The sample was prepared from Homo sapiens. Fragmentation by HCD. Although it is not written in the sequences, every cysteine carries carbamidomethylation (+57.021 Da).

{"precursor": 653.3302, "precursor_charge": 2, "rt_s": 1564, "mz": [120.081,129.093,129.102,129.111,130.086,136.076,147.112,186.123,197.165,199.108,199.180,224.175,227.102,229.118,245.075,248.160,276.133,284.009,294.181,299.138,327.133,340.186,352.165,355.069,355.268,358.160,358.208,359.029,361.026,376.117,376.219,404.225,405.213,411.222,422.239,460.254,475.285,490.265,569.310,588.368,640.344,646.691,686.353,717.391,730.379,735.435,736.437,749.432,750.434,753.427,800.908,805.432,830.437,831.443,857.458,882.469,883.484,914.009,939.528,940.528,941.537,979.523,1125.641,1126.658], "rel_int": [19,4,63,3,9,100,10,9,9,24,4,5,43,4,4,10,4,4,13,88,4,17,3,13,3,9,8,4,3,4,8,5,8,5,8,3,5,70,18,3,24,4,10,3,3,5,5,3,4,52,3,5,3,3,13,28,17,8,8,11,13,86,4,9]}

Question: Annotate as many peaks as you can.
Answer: 147.11: y1+ +K, 294.18: y2+ +F, 422.24: y3+ +Q, 569.31: y4+ +F, 640.34: y5+ +A, 753.43: y6+ +L, 882.47: y7+ +E, 979.52: y8+ +P, 490.27: y8++, 327.13: b2+ +YY, 129.10: y1-H2O+, 130.09: y1-NH3+, 404.23: y3-H2O+, 405.21: y3-NH3+, 299.14: a2+, 199.11: PE-CO internal, 227.10: PE internal, 276.13: FQ internal, 340.19: PEL internal, 411.22: PELA internal, 460.25: LAFQ internal, 686.35: PELAFQ internal, 120.08: imm F, 136.08: imm Y

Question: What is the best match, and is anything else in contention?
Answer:
1) YYPELAFQFK (prob. 0.99)